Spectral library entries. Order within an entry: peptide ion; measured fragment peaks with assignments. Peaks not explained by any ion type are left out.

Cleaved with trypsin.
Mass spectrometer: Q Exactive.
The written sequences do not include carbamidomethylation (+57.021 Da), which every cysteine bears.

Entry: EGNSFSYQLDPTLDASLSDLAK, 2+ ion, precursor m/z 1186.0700
169.061  0.028 = b2-H2O+ / 218.150  0.036 = y2+ /
235.107  0.029 = internal SF / 283.104  0.063 = b3-H2O+ /
292.129  0.038 = internal YQ / 301.115  0.029 = b3+ /
331.234  0.033 = y3+ / 357.177  0.031 = internal QLD /
361.150  0.043 = internal SYQ-H2O / 370.136  0.127 = b4-H2O+ /
379.160  0.035 = internal SYQ / 388.144  0.035 = b4+ /
427.219  0.073 = internal LDPT / 446.262  0.033 = y4+ /
498.256  0.051 = internal PTLDA / 517.206  0.055 = b5-H2O+ /
520.243  0.029 = internal YQLD / 533.293  0.122 = y5+ /
604.235  0.057 = b6-H2O+ / 646.378  0.078 = y6+ /
733.410  0.112 = y7+ / 767.299  0.036 = b7-H2O+ /
804.445  0.195 = y8+ / 896.345  0.036 = b8-NH3+ /
919.474  0.159 = y9+ / 1008.444  0.031 = b9-H2O+ /
1032.559  0.068 = y10+ / 1133.603  0.045 = y11+ /
1141.484  0.027 = b10+ / 1212.645  0.082 = y12-H2O+ /
1230.658  1.000 = y12+ / 1327.681  0.045 = y13-H2O+ /
1345.686  0.368 = y13+ / 1458.770  0.227 = y14+ /
1569.806  0.156 = y15-NH3+ / 1586.828  0.087 = y15+ /
1749.895  0.082 = y16+ / 1836.923  0.116 = y17+
Chance of being right: 0.99

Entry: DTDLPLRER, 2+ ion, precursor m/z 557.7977
86.097  0.388 = imm. L/I / 175.119  0.236 = y1+ /
199.071  0.078 = b2-H2O+ / 217.082  0.061 = b2+ /
314.098  0.128 = b3-H2O+ / 332.108  0.159 = b3+ /
653.371  0.317 = y5-NH3+ / 670.398  0.259 = y5+ /
783.483  0.829 = y6+ / 999.555  0.374 = y8+ /
1114.587  1.000 = precursor+
Chance of being right: 0.99

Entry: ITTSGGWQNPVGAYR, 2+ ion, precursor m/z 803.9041
136.076  0.126 = imm. Y / 157.099  0.072 = internal VG /
159.092  0.179 = imm. W / 175.118  0.313 = y1+ /
187.145  0.165 = a2+ / 197.129  0.209 = b2-H2O+ /
215.139  0.185 = b2+ / 228.134  0.136 = internal VGA /
298.176  0.088 = b3-H2O+ / 325.187  0.058 = internal PVGA /
338.182  0.185 = y2+ / 409.219  0.085 = y3+ /
466.241  0.386 = y4+ / 565.310  0.055 = y5+ /
662.362  1.000 = y6+ / 759.379  0.081 = y7-NH3+ /
776.405  0.751 = y7+ / 887.439  0.173 = y8-NH3+ /
904.465  0.569 = y8+ / 1090.544  0.307 = y9+ /
1147.566  0.350 = y10+ / 1204.587  0.533 = y11+ /
1273.604  0.052 = y12-H2O+ / 1291.619  0.492 = y12+ /
1392.670  0.345 = y13+ / 1493.715  0.078 = y14+
Chance of being right: 0.99

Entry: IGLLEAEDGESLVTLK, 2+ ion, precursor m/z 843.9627
129.102  0.198 = y1-H2O+ / 143.118  0.129 = a2+ /
147.112  0.238 = y1+ / 171.113  0.343 = b2+ /
173.128  0.114 = internal SL-CO / 187.144  0.095 = internal TL-CO /
201.123  0.166 = internal SL / 215.139  0.156 = internal TL /
243.134  0.345 = internal LE / 260.196  0.116 = y2+ /
284.197  0.974 = b3+ / 314.171  0.126 = internal LEA /
316.112  0.133 = internal AED / 361.245  0.480 = y3+ /
413.239  0.223 = internal GLLE / 460.313  0.225 = y4+ /
573.399  0.116 = y5+ / 660.429  0.260 = y6+ /
846.493  0.565 = y8+ / 961.520  0.543 = y9+ /
1072.548  0.115 = y10-H2O+ / 1090.563  0.495 = y10+ /
1161.600  1.000 = y11+ / 1272.630  0.271 = y12-H2O+ /
1290.644  0.881 = y12+ / 1403.728  0.253 = y13+
Chance of being right: 0.99

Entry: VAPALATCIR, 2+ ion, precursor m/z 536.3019
86.097  1.000 = imm. L/I / 171.113  0.100 = b2+ /
175.119  0.399 = y1+ / 240.134  0.096 = internal APA /
282.181  0.117 = internal PAL / 549.281  0.135 = y4+ /
620.318  0.302 = y5+ / 733.402  0.285 = y6+ /
804.438  0.305 = y7+ / 901.492  0.420 = y8+
Chance of being right: 0.99

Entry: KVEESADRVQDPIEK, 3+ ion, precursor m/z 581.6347
129.102  1.000 = y1-H2O+ / 130.086  0.247 = y1-NH3+ /
147.112  0.255 = y1+ / 228.171  0.067 = b2+ /
258.145  0.383 = y2-H2O+ / 276.155  0.310 = y2+ /
340.186  0.120 = b3-NH3+ / 486.292  0.696 = y4+ /
499.262  0.075 = internal DRVQ / 1240.579  0.334 = b11-NH3+ /
1257.604  0.715 = b11+ / 1354.658  0.136 = b12+ /
1386.682  0.099 = y12+ / 1439.742  0.096 = a13+ /
1467.746  0.085 = b13+ / 1497.713  0.082 = y13-H2O+ /
1515.728  0.540 = y13+ / 1614.794  0.443 = y14+ /
1742.886  0.188 = precursor+
Chance of being right: 0.99